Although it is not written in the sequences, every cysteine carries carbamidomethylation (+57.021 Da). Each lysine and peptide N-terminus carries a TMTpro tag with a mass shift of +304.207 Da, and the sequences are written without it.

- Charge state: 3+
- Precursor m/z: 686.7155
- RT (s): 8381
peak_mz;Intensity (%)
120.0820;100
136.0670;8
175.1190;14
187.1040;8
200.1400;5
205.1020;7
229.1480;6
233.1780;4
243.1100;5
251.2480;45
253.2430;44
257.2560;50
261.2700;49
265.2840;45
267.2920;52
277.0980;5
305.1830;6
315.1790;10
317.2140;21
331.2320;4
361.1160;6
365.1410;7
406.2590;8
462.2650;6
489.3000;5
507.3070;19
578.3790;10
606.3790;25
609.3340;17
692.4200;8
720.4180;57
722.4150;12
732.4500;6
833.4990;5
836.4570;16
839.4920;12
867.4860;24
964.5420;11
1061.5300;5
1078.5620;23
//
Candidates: {"TTVNFINQNLFTSVR": "99%"}
Monoisotopic mass: 2057.1230 Da | Precursor mass error: +0.8 ppm | Cleavages seen: 11 of 14
Labelled peaks:
y1	175.1190
y4	462.2650
y5	609.3340
y6	722.4150
y7	836.4570
y9	1078.5620
b1	406.2590
b2	507.3070
b3	606.3790
b4	720.4180
b5	867.4860
y9-NH3	1061.5300
b2-H2O	489.3000
a3	578.3790
a4	692.4200
a5	839.4920
internal NQ	243.1100
imm. F	120.0820

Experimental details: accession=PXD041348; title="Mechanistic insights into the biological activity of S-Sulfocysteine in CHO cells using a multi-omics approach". Organism(s): Cricetulus griseus. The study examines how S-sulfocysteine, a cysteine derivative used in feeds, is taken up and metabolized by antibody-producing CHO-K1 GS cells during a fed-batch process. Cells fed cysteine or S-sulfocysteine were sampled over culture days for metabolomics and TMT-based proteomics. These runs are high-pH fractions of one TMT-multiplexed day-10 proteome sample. Sample details: run type: fraction series; strain: CHO-K1 GS; material: cells; extract: tryptic peptides, high pH reversed-phase fraction; fraction: fraction 4. Digestion enzyme: trypsin. The instrument in this experiment was timsTOF Pro.